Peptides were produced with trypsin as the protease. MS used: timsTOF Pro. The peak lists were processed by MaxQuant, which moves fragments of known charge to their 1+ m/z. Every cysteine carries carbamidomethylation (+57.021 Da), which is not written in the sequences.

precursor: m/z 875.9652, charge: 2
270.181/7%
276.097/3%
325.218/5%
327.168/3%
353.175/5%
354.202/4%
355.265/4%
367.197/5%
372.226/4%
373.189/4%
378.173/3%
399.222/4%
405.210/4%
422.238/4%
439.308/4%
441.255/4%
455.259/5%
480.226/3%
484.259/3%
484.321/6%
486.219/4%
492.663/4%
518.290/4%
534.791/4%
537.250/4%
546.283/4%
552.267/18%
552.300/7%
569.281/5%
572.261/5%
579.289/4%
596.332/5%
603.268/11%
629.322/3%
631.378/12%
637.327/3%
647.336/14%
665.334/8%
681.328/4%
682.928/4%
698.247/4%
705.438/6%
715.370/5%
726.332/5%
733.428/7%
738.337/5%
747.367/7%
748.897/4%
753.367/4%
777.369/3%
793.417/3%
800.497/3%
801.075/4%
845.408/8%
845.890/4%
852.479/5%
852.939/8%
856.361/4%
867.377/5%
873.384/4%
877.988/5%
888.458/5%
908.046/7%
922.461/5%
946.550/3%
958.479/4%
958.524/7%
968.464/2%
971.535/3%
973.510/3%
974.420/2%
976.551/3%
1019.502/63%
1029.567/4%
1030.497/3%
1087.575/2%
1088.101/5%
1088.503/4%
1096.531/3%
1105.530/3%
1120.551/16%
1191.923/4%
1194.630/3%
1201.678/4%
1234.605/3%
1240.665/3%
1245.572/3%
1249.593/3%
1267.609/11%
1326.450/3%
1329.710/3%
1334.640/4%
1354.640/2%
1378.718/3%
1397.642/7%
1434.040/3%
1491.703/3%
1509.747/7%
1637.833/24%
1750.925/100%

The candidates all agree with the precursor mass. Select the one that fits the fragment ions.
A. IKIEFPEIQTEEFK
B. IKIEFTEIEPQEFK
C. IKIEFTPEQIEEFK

Candidate C, IKIEFTPEQIEEFK. Number of matched b and y ions: 8 for A, 10 for B and 12 for C.

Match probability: 99%
Interpreted peaks: b3 (355.265), y3-H2O (405.210), b4 (484.321), b9-H2O(2+) (534.791), y4 (552.267), b5 (631.378), y5-H2O (647.336), int PEQIEE (726.332), y6 (793.417), y7 (922.461), b8 (958.524), y8 (1019.502), y9 (1120.551), y10-H2O (1249.593), y10 (1267.609), y12 (1509.747), y13 (1637.833), precursor (1750.925)